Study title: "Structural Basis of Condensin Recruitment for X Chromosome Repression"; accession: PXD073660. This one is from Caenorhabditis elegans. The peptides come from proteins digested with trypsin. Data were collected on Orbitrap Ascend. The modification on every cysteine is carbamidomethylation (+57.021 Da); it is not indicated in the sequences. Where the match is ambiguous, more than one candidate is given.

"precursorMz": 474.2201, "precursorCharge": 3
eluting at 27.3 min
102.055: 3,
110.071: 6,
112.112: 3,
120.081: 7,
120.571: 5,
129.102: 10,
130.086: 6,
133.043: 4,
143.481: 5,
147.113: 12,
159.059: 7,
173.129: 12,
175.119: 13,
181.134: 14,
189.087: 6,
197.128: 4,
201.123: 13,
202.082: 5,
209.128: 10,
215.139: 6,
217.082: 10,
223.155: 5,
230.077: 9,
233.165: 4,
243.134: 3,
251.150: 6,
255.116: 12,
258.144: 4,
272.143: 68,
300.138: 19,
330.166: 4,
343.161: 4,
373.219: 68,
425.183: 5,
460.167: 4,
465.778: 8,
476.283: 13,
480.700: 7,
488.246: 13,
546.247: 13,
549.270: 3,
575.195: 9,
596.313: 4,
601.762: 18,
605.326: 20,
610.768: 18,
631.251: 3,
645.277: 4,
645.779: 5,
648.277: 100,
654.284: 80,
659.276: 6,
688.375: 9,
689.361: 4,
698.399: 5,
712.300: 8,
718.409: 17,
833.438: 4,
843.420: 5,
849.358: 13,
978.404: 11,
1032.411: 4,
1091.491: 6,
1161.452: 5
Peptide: LSELEHM(+31.99)CLEK
Estimated probability: 90%
Modified residues: dioxidation on M7 | Molecular formula: C58H97N15O22S2 | Theoretical neutral mass: 1419.6374 Da | Matched intensity: 34% | Backbone bonds with an ion: 9 of 10 | Protein: Chromosome condensation protein dpy-27 (dpy-27, P48996) | Protein's organism: Caenorhabditis elegans
Fragment annotation: 147.113 y1, 549.270 y4, 712.300 y5, 849.358 y6, 425.183 y6++, 978.404 y7, 1091.491 y8, 546.247 y8++, 610.768 y9++, 654.284 y10++, 201.123 b2, 330.166 b3, 1032.411 b8, 129.102 y1-H2O, 130.086 y1-NH3, 258.144 y2-H2O, 480.700 y7-H2O++, 601.762 y9-H2O++, 645.277 y10-H2O++, 173.129 a2, 102.055 Imm-E, 110.071 Imm-H, 133.043 Imm-C(cam), 645.779 y10-H2O++ 13C